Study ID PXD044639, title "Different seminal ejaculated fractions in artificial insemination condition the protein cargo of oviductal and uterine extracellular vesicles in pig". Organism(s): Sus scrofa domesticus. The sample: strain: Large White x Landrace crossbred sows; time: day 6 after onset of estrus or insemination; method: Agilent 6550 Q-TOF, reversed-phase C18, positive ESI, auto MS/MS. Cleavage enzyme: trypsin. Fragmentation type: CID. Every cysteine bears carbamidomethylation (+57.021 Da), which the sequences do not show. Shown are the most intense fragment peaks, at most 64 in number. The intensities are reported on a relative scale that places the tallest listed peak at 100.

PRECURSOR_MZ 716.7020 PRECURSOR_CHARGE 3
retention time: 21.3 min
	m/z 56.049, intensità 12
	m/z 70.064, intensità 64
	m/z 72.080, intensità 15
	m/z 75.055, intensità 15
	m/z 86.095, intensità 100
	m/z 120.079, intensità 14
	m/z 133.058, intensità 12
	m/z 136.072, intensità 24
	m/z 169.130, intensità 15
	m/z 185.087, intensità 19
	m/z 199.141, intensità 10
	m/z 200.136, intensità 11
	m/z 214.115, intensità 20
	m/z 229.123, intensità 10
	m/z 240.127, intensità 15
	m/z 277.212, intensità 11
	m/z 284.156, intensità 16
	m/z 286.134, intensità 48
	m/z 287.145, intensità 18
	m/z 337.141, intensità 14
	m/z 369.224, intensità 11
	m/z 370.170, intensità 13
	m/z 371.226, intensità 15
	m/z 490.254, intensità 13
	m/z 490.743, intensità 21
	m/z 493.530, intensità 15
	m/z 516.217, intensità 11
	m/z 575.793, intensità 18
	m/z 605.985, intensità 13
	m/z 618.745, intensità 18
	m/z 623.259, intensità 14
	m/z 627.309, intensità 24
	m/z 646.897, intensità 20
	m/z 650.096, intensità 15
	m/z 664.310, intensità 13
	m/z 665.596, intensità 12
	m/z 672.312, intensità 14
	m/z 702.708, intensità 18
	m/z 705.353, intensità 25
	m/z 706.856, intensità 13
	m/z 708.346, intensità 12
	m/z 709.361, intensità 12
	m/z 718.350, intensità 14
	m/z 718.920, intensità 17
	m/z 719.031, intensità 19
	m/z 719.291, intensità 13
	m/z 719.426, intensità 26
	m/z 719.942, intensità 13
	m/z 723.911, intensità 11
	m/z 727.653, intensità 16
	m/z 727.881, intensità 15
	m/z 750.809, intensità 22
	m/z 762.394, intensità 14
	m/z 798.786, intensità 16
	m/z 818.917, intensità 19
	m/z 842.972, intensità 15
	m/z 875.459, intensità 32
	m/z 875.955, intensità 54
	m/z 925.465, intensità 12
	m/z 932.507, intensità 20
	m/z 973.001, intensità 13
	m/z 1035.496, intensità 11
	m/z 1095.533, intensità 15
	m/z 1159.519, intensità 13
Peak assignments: 490.743 y8++ | 575.793 y10++ +GI | 705.353 y13++ +AST | 818.917 y15++ +NI | 875.459 y16++ +L | 70.064 P immonium | 72.080 V immonium | 86.095 L/I immonium | 875.955 y16++ M+1
First choice: DGLILNIASTGIHDLPVDER - strong
Modifications: none; Elemental formula: C93H154N26O32; Share of listed intensity explained: 29%; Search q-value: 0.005; Order not fixed by the main ion series: D1-I4, N6-I7, A8-T10, G11-I12, H13-R20